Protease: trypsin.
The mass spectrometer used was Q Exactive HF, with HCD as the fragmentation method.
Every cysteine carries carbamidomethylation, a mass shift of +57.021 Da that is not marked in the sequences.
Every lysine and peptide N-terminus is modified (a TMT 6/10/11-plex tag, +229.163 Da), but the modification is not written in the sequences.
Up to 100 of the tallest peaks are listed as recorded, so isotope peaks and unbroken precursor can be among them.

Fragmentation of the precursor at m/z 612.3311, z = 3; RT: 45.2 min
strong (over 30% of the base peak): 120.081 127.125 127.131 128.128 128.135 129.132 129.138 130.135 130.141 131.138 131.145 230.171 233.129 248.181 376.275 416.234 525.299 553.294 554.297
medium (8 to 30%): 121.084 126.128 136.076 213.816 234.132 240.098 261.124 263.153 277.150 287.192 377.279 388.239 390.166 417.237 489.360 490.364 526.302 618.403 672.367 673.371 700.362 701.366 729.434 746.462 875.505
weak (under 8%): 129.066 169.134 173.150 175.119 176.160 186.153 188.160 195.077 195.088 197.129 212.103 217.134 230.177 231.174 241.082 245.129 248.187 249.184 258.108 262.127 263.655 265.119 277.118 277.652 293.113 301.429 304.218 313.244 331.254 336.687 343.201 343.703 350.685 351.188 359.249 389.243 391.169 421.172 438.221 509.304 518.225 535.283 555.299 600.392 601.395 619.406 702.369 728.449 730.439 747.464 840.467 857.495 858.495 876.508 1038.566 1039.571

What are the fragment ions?
376.275 y1+, 489.360 y2+, 618.403 y3+, 746.462 y4+, 875.505 y5+, 1038.566 y6+, 287.192 b1+, 416.234 b2+, 553.294 b3+, 277.150 b3++, 700.362 b4+, 350.685 b4++, 359.249 y1-NH3+, 600.392 y3-H2O+, 728.449 y4-H2O+, 729.434 y4-NH3+, 857.495 y5-H2O+, 535.283 b3-H2O+, 388.239 a2+, 525.299 a3+, 672.367 a4+, 217.134 FP-CO internal, 233.129 PY-CO internal, 240.098 EQ-H2O internal, 245.129 FP internal, 258.108 EQ internal, 261.124 PY internal, 265.119 YE-CO internal, 293.113 YE internal, 390.166 PYE internal, 421.172 YEQ internal, 518.225 PYEQ internal, 120.081 imm F, 136.076 imm Y, 230.171 cleaved tag, 126.128 reporter ion, 127.125 reporter ion, 127.131 reporter ion, 128.128 reporter ion, 128.135 reporter ion, 129.132 reporter ion, 129.138 reporter ion, 130.135 reporter ion, 130.141 reporter ion, 131.138 reporter ion, 131.145 reporter ion, 121.084 imm F M+1, 231.174 cleaved tag M+1, 234.132 PY-CO internal M+1, 262.127 PY internal M+1, 277.652 b3++ M+1, 351.188 b4++ M+1, 377.279 y1+ M+1, 389.243 a2+ M+1, 391.169 PYE internal M+1, 417.237 b2+ M+1, 490.364 y2+ M+1, 526.302 a3+ M+1, 554.297 b3+ M+1, 555.299 b3+ M+2, 601.395 y3-H2O+ M+1, 619.406 y3+ M+1, 673.371 a4+ M+1, 701.366 b4+ M+1, 702.369 b4+ M+2, 730.439 y4-NH3+ M+1, 747.464 y4+ M+1, 858.495 y5-H2O+ M+1, 876.508 y5+ M+1, 1039.571 y6+ M+1

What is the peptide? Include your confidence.
GEHFPYEQEIK
Estimated probability: 0.99

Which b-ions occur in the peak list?
b1, b2, b3 and b4.